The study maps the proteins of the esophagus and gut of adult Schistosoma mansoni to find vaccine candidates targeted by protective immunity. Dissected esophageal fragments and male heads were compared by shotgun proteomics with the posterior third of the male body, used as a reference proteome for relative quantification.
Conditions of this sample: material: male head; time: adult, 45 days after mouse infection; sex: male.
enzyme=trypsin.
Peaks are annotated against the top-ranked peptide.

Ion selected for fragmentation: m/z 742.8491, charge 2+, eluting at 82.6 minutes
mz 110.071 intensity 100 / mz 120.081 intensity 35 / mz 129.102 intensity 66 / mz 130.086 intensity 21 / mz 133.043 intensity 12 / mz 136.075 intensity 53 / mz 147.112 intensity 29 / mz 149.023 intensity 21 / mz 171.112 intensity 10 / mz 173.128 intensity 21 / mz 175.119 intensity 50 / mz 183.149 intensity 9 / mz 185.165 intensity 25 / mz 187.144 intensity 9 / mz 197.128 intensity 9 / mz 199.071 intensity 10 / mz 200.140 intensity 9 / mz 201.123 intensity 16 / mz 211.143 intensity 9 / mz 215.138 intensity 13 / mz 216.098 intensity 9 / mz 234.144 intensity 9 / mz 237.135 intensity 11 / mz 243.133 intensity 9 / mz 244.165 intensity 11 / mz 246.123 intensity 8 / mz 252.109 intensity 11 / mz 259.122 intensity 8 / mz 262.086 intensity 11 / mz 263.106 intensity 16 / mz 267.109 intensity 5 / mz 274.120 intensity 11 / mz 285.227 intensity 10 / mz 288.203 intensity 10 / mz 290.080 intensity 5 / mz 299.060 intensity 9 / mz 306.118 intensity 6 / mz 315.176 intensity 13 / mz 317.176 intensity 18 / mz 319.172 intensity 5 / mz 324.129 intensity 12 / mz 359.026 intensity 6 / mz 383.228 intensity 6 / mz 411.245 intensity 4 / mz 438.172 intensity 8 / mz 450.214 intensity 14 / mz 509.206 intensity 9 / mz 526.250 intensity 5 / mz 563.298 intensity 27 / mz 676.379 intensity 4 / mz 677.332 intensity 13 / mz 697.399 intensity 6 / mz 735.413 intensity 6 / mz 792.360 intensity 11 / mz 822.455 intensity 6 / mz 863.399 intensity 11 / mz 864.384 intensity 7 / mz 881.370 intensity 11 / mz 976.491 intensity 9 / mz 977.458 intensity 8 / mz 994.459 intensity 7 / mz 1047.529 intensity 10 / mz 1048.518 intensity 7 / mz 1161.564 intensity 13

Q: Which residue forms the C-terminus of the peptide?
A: That is arginine (R).

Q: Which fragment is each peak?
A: 175.119 [y(1) +R] | 677.332 [y(6)] | 792.360 [y(7) +D] | 863.399 [y(8) +A] | 976.491 [y(9) +L] | 1047.529 [y(10) +A] | 1161.564 [y(11) +N] | 324.129 [b(3) +DAH] | 438.172 [b(4) +N] | 509.206 [b(5) +A] | 306.118 [b(3)-H2O] | 110.071 [imm. H]

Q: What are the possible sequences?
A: DAHNALADMIGSNR, almost certain, 99%

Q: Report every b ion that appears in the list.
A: b3, b4 and b5.

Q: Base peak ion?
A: The peak at m/z 110.071 belongs to imm. H, i.e. the immonium ion of histidine.